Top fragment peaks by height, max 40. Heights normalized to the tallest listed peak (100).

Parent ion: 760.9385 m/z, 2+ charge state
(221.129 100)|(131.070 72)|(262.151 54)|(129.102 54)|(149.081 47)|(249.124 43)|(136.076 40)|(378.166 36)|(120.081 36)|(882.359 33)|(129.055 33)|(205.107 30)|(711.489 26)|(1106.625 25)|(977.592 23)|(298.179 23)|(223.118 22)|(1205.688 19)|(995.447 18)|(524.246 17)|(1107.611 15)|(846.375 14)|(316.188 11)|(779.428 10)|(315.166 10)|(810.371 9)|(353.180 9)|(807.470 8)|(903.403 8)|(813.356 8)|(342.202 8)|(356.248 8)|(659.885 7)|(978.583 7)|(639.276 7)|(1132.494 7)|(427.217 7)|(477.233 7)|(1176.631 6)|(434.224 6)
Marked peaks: 807.470 = y6, 977.592 = y8, 1106.625 = y9, 1205.688 = y10, 659.885 = y11(2+), 316.188 = b3, 129.102 = y1-18, 298.179 = b3-18, 136.076 = Y immonium
Ranked matches:
#1 TTIVEGLVYRIEK, 90%
Chemical formula: C69H117N17O21; Precursor error: +1.0 ppm; Cleavages seen: 5 of 12; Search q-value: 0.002; From protein: Heat shock protein 101 (PF3D7_1116800, Q8IIJ8); Neutral mass: 1519.862 Da

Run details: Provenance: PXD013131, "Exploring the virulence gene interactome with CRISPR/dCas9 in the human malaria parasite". The sample analysed here came from Plasmodium falciparum 3D7. Formaldehyde cross-linked ring-stage parasites, nuclear chromatin sonicated, anti-HA immunoprecipitation of dCas9-3HA, on-bead trypsin/LysC digestion, C18 StageTip desalting; nanoLC-MS/MS data-dependent label-free on Q Exactive HF-X. Sample details: strain: 3D7. Enzyme: trypsin. Note that the data were acquired on Q Exactive HF-X with HCD fragmentation.